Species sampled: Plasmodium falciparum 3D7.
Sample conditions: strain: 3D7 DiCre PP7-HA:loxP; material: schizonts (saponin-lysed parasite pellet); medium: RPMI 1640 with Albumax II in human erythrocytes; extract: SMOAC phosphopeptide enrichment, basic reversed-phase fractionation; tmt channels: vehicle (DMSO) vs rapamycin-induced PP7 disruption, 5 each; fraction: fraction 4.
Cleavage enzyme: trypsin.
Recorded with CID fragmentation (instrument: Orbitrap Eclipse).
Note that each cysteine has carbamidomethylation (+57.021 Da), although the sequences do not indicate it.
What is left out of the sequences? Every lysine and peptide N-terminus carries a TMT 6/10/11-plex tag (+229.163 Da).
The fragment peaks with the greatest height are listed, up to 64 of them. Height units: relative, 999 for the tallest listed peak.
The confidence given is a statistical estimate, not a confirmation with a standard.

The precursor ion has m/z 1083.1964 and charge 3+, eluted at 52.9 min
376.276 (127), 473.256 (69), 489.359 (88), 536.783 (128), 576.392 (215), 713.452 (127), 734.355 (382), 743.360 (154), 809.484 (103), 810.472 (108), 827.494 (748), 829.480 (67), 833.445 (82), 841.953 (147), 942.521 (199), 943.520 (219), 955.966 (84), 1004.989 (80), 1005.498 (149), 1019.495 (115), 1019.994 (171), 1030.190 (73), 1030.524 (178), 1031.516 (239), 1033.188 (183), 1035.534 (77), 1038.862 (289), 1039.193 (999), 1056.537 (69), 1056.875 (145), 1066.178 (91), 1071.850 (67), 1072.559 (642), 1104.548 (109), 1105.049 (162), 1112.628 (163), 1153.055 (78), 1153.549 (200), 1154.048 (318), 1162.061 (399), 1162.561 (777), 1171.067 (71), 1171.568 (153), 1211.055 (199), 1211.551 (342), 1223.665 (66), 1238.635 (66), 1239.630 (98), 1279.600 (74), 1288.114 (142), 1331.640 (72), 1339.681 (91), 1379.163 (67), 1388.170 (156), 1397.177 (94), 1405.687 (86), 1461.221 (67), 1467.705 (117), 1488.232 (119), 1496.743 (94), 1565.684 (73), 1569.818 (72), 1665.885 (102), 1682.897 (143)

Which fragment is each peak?
376.276,y1
473.256,b2
489.359,y2
536.783,b7++
576.392,y3
713.452,y4
734.355,b11-H3PO4++
809.484,y5-H2O
810.472,y5-NH3
827.494,y5
829.480,b5
833.445,y13-NH3++
841.953,y13++
942.521,y6
943.520,b6
1019.495,b16-H3PO4++
1019.994,b16-H3PO4++ isotope
1072.559,b7
1104.548,b18-H3PO4++
1105.049,b18-H3PO4++ isotope
1112.628,y8
1162.061,b19-H3PO4++
1162.561,b19-H3PO4++ isotope
1211.055,b19++
1211.551,b19++ isotope
1223.665,y9-NH3
1238.635,b9-H3PO4
1239.630,b9-H3PO4 isotope
1279.600,y20-NH3++
1288.114,y20++
1379.163,y22-H2O++
1388.170,y22++
1467.705,b11-H3PO4
1565.684,b11
1569.818,y12
1665.885,y13-NH3
1682.897,y13

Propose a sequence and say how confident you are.
NETVRNEPS[+79.9663]NDITNNQGIDNHSLK
Assignment confidence: 99%
Also possible: none

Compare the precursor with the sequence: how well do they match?
The calculated value is m/z 1083.1963, and the resulting error is +0.1 ppm.

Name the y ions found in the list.
y1, y2, y3, y4, y5, y6, y8, y12, y13, y20 and y22.

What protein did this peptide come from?
Ribonuclease, putative (PF3D7_0615400, C6KSZ5), residues 371 to 394.

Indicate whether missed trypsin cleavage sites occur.
Yes; the enzyme missed 1, after R5.